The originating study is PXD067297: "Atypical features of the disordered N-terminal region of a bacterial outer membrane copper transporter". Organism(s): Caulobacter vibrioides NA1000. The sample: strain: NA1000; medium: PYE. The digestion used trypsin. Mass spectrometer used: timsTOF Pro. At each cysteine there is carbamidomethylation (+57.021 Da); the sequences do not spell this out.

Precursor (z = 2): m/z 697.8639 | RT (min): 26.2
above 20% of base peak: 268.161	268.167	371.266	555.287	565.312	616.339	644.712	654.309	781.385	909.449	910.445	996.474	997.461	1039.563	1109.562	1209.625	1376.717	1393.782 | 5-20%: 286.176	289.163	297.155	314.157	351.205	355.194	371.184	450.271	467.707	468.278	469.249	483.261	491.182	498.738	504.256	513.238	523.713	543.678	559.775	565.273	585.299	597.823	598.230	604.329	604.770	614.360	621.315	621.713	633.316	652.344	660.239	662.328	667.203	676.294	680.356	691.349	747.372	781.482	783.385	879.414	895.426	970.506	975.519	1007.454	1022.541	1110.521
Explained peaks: [(289.163, "y2 +NR"), (565.312, "y4 +YI"), (652.344, "y5 +S"), (781.385, "y6 +E"), (909.449, "y7 +Q"), (996.474, "y8 +S"), (498.738, "y8++"), (1109.562, "y9 +I"), (555.287, "y9++"), (286.176, "b3 +VSV"), (614.360, "b6 +ISQ"), (268.167, "b3-H2O"), (468.278, "b5-H2O"), (910.445, "y7 13C")]
Proposed peptides:
- VSVISQESYINR (99%)
PTMs: none | Molecular formula: C60H99N17O21 | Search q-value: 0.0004 | Protein match: TonB dependent receptor (CCNA_03615, A0A0H3CDK2) | Position in protein: 66-77 | Species: Caulobacter vibrioides | Specificity: one end was not made by the enzyme | Order not shown by the fragments: V1-V3, Y9-I10, N11-R12